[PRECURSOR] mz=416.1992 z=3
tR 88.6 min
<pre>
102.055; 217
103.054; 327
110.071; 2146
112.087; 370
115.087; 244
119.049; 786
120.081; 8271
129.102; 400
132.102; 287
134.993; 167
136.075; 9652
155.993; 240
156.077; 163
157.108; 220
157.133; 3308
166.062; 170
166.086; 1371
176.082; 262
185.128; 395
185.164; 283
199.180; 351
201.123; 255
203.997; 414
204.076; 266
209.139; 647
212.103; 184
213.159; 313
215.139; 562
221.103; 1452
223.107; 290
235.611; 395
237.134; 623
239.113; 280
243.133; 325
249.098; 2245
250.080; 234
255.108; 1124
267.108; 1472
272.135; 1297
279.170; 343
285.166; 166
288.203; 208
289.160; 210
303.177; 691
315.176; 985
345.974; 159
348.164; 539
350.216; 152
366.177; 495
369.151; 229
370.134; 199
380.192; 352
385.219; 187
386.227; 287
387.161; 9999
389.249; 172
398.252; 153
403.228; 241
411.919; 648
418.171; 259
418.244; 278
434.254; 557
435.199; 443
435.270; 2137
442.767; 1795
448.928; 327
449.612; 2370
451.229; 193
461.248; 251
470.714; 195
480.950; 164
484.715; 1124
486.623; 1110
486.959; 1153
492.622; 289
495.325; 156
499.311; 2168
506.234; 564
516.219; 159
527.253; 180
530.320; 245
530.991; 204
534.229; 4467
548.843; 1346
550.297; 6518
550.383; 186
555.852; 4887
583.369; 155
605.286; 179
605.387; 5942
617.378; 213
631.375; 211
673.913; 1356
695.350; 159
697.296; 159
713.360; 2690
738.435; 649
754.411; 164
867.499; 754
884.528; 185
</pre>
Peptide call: RDDFYDRLF [almost certain]
Modifications: none
Precursor error: -1.7 ppm
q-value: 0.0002
Taxon: Homo sapiens
Measured neutral mass: 1245.576 Da
Peak annotations: 387.16 b3, 136.08 imm. Y, 120.08 imm. F, 550.30 y4, 534.23 b4, 713.36 y5, 435.27 y3, 166.09 y1, 272.14 b2, 255.11 b2-NH3, 484.72 b7 2+, 506.23 a4, 435.20 internal YDR, 112.09 imm. R-NH3, 279.17 y2, 418.24 y3-NH3, 369.15 b3-H2O, 370.13 b3-NH3, 385.22 internal DRL, 697.30 b5, 516.22 b4-H2O, 695.35 y5-H2O

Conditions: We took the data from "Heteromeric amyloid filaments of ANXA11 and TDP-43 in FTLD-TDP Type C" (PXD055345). The sample was obtained from Homo sapiens. Sarkosyl-insoluble filaments, HFIP disassembly, urea, reduction/alkylation, chymotrypsin digestion, STAGE-tip fractionation (5-60% MeCN), nanoLC C18, Q Exactive Plus, DDA top15. Sample conditions: material: prefrontal cortex, sarkosyl-insoluble filament extract; clinical group: FTLD-TDP type C; extract: sarkosyl-insoluble, chymotrypsin digest; fraction: 2. Protein cleavage by chymotrypsin. Acquisition details: instrument Q Exactive Plus, fragmentation HCD.